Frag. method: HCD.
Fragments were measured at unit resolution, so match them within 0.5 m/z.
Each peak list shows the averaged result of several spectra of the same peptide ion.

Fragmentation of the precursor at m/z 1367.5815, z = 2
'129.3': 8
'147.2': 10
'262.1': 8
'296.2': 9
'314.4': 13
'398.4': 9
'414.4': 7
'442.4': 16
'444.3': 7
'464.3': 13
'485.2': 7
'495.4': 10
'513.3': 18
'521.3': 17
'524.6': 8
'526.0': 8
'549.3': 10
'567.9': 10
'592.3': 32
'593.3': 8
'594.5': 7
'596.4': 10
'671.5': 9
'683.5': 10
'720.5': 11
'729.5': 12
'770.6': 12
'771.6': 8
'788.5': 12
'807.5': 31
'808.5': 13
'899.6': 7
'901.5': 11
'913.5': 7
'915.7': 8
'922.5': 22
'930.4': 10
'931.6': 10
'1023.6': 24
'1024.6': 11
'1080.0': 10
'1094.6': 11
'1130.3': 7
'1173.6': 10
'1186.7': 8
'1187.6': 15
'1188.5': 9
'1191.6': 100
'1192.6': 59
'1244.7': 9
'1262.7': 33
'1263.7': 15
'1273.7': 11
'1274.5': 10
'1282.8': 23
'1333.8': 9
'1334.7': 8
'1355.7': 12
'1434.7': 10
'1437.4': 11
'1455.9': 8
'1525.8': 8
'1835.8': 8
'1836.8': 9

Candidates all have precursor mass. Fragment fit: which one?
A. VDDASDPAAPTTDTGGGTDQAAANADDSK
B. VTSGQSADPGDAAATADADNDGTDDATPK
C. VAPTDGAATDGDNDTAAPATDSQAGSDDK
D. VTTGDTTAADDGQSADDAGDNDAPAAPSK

C, namely VAPTDGAATDGDNDTAAPATDSQAGSDDK. How many b and y ions match? 5 for A, 2 for B, 18 for C and 4 for D.

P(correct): 99%
Peak identities:
* 129.3 = y1-H2O+
* 147.2 = y1+
* 262.1 = y2+
* 464.3 = y4+
* 513.3 = a6+
* 521.3 = y5+
* 592.3 = y6+
* 593.3 = y6+ 13C
* 683.5 = b8+
* 720.5 = y7+
* 807.5 = y8+
* 808.5 = y8+ 13C
* 899.6 = b10+
* 922.5 = y9+
* 1023.6 = y10+
* 1024.6 = y10+ 13C
* 1094.6 = y11+
* 1173.6 = y12-H2O+
* 1191.6 = y12+
* 1192.6 = y12+ 13C
* 1244.7 = y13-H2O+
* 1262.7 = y13+
* 1263.7 = y13+ 13C
* 1273.7 = y27-H2O++
* 1282.8 = y27++
* 1333.8 = y14+
* 1334.7 = y14+ 13C
* 1434.7 = y15+
* 1455.9 = b16-NH3+
* 1525.8 = b17-H2O+
* 1835.8 = y19+
* 1836.8 = y19+ 13C